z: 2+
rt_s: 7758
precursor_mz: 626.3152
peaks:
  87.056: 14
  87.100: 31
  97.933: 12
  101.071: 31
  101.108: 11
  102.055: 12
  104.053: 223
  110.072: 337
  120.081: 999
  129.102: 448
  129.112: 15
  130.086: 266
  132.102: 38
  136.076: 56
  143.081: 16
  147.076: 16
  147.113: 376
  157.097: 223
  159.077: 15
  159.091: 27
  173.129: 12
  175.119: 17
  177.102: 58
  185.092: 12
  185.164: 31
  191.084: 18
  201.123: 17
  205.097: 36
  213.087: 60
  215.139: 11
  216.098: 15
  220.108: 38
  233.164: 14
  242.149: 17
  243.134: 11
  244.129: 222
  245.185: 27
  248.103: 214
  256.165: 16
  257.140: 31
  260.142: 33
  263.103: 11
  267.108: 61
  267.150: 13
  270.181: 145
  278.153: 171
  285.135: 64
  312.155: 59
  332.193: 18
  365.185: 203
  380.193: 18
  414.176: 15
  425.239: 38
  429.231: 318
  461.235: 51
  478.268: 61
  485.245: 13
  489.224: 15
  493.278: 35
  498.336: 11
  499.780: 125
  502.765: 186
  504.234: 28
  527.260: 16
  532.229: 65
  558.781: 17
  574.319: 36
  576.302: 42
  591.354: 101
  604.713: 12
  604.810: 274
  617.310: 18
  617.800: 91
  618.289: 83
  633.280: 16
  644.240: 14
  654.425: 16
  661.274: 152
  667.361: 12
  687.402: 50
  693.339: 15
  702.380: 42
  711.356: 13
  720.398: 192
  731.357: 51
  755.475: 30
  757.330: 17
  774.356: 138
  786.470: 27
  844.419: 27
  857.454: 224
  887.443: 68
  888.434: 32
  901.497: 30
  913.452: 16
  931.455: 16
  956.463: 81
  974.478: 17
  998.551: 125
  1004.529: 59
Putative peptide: (carb)-GFFHELLSMK
Match confidence: very likely
Mods: carbamylation on the N-terminus
Formula: C58H86N14O15S
Explained intensity: 70%
Cleavages seen: 9 of 9
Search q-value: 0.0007
Residues the ladder does not order: none
Peak assignments: 147.113 [y1], 278.153 [y2], 365.185 [y3], 478.268 [y4], 591.354 [y5], 720.398 [y6], 857.454 [y7], 429.231 [y7++], 1004.529 [y8], 502.765 [y8++], 576.302 [y9++], 248.103 [b2], 532.229 [b4], 661.274 [b5], 774.356 [b6], 887.443 [b7], 974.478 [b8], 129.102 [y1-H2O], 130.086 [y1-NH3], 260.142 [y2-H2O], 574.319 [y5-NH3], 702.380 [y6-H2O], 956.463 [b8-H2O], 220.108 [a2], 504.234 [a4], 633.280 [a5], 617.310 [prec-H2O++], 617.800 [prec-NH3++], 173.129 [LS-CO internal], 201.123 [LS internal], 215.139 [EL-CO internal], 243.134 [EL internal], 257.140 [FH-CO internal], 267.108 [HE internal], 285.135 [FH internal], 380.193 [HEL internal], 414.176 [FHE internal], 493.278 [HELL internal], 527.260 [FHEL internal], 101.108 [imm K], 102.055 [imm E], 104.053 [imm M], 110.072 [imm H], 120.081 [imm F]

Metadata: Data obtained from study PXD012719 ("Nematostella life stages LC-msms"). Sample from Nematostella vectensis. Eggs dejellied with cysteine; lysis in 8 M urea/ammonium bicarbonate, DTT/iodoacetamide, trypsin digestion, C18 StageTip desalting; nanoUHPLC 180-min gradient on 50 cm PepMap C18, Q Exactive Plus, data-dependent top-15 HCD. The protease here was trypsin. Fragmented using HCD.